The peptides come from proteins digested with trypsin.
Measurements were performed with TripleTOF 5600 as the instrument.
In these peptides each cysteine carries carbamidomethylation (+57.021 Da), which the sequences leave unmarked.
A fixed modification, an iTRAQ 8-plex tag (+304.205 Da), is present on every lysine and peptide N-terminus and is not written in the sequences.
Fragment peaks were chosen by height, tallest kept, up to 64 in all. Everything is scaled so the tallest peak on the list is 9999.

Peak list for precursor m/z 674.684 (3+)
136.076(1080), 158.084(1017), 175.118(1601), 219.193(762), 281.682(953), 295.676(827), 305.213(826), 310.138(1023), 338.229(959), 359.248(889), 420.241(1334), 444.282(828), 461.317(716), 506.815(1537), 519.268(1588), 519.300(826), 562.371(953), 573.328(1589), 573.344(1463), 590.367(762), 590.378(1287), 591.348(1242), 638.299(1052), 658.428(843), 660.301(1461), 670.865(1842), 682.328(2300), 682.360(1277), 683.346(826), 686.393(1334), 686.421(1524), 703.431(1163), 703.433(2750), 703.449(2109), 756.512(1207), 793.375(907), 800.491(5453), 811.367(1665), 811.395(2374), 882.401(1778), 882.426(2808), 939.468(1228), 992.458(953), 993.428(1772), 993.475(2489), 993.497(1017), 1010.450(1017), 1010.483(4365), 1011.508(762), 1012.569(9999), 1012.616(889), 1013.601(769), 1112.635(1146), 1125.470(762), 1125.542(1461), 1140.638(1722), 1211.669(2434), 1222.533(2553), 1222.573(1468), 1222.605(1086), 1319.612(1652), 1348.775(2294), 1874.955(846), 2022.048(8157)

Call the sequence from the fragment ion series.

The precursor at m/z 674.684, charge 3+, has a neutral mass of 2021.030 Da.

We read the y series from the C-terminus, starting from water plus a proton (19.018):
y1 175.118: +156.100 = R
y? 519.268: +344.150 = an unresolved gap
y? 682.328: +163.060 = Y
y? 811.367: +129.039 = E
y? 1222.533: +411.166 = an unresolved gap
Remaining mass between the last y ion and MH+: 799.50 = an unresolved gap

b ions: N-terminus first, starting mass one proton (1.007):
b1 461.317: +460.310 = R with the terminal +304.21
b2 590.367: +129.050 = E
b3 703.433: +113.066 = L/I
b4 800.491: +97.058 = P
b6 1012.569: +212.078 = a gap consistent with D + P
b7 1140.638: +128.069 = Q
b8 1211.669: +71.031 = A

That gives RELP<gap 212.078>QAEY<gap 344.150>R; these steps do not settle the rest. Any L could be I.

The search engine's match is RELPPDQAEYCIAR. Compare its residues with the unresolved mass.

212.078 = PD (calculated 212.080)
344.150 = C[Carbamidomethyl]IA (calculated 344.152)
Total: 2021.031 Da calculated, 2021.030 Da from the precursor.

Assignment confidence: 99%
Assignments:
136.08  immonium Y
175.12  y_1
295.68  b_2++
305.21  cleaved tag
310.14  PPD internal
461.32  b_1
519.27  y_4
562.37  a_2
573.33  b_2-NH3
590.37  b_2
660.30  y_11++
670.87  b_9++
682.33  y_5
686.42  b_3-NH3
703.43  b_3
793.38  y_6-H2O
800.49  b_4
811.37  y_6
882.43  y_7
992.46  y_8-H2O
993.43  y_8-NH3
1010.48  y_8
1012.57  b_6
1112.64  a_7
1140.64  b_7
1211.67  b_8
1222.53  y_10
1319.61  y_11